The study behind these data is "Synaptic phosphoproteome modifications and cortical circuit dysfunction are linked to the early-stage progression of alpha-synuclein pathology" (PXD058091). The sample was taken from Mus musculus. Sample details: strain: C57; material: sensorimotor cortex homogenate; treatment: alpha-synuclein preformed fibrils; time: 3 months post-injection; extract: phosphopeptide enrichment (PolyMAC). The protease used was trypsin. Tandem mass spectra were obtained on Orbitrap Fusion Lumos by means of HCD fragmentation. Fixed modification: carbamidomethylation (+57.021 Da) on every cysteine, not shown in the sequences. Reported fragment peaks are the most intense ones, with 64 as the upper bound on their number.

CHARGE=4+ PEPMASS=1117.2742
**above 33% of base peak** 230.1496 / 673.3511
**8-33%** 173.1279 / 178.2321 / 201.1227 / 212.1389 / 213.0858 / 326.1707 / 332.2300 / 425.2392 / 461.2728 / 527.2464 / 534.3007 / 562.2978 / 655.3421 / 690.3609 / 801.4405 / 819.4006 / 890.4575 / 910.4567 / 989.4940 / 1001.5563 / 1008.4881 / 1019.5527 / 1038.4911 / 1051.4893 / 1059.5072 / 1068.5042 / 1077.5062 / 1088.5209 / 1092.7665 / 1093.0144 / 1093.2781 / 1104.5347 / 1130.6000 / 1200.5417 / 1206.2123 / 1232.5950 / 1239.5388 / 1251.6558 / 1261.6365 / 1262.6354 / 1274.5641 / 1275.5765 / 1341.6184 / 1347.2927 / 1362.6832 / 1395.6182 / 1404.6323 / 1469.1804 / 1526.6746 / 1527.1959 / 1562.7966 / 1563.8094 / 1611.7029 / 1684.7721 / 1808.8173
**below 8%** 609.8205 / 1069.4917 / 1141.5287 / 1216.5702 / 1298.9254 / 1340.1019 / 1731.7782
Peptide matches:
- VTKPDLVHQEAVDKEES(+79.97)YESSGEHESLTMESLKPDEGKK 40%
- VTKPDLVHQEAVDKEESYES(+79.97)SGEHESLTMESLKPDEGKK 35%
- VTKPDLVHQEAVDKEESYESS(+79.97)GEHESLTMESLKPDEGKK 10%
Precursor neutral mass: 4465.068 Da
Fragment ions, taking the likeliest candidate: 673.3511 (y6), 461.2728 (y4), 527.2464 (int. PDEGK), 1001.5563 (y9), 801.4405 (y7), 1362.6832 (y12), 655.3421 (y6-H2O), 326.1707 (int. PDL), 1093.0144 (precursor-H3PO4^4 13C), 332.2300 (y3), 1130.6000 (y10), 173.1279 (a2), 1563.8094 (y14 13C), 1275.5765 (y23-H3PO4^2), 1092.7665 (precursor-H3PO4^4), 1262.6354 (y11 13C), 1562.7966 (y14), 1261.6365 (y11), 201.1227 (b2), 562.2978 (int. PDLVH), 425.2392 (int. PDLV), 1404.6323 (y25-H3PO4^2), 1051.4893 (y19^2), 609.8205 (b11^2), 1340.1019 (y24-H3PO4^2)